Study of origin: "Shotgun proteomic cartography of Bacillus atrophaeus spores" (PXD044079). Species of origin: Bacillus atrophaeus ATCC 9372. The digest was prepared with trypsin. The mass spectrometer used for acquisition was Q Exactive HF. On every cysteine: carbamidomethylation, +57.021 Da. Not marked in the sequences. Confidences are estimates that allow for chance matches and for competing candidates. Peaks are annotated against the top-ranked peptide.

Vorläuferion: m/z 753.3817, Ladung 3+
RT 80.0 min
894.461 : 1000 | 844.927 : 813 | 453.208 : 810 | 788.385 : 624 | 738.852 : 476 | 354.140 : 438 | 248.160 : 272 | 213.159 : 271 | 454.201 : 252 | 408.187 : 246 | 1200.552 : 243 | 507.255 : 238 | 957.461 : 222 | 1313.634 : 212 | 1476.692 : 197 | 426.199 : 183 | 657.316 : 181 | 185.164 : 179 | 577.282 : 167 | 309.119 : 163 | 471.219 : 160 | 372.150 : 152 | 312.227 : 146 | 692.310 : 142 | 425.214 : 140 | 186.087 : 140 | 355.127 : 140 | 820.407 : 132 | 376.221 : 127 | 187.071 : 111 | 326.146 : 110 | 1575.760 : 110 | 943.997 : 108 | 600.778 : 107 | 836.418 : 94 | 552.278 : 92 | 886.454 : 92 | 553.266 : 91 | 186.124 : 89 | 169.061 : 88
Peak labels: 248.160 -> y2 +TK | 577.282 -> y5 +AEE | 692.310 -> y6 +D | 820.407 -> y7 +K | 957.461 -> y8 +H | 1200.552 -> y10 +NE | 600.778 -> y10^2+ | 1313.634 -> y11 +L | 657.316 -> y11^2+ | 1476.692 -> y12 +Y | 738.852 -> y12^2+ | 1575.760 -> y13 +V | 788.385 -> y13^2+ | 844.927 -> y14^2+ +I | 894.461 -> y15^2+ +V | 943.997 -> y16^2+ +V | 187.071 -> b2 +EG | 372.150 -> b4 +AN | 471.219 -> b5 +V | 836.418 -> y14-NH3^2+ | 169.061 -> b2-H2O | 354.140 -> b4-H2O | 355.127 -> b4-NH3 | 453.208 -> b5-H2O | 552.278 -> b6-H2O | 553.266 -> b6-NH3 | 185.164 -> int(VI-CO) | 186.087 -> int(AN) | 213.159 -> int(VI) | 312.227 -> int(VVI) | 376.221 -> int(IVY)
Call: EGANVVIVYLNEHKDAEETK (confident)
Mods: none | Molecular formula: C98H156N26O35 | Theoretical neutral mass: 2257.1226 Da | Intensity explained: 84% | Cleavages seen: 13 of 19 | Protein: Oxidoreductase (BATR1942_02850, A0ABM5LUI0) | Residues: 64-83 | Organism: Bacillus atrophaeus | Precursor neutral mass: 2257.123 Da | Order taken from the database: E1-G2, A3-N4, N11-E12, A16-E18, T19-K20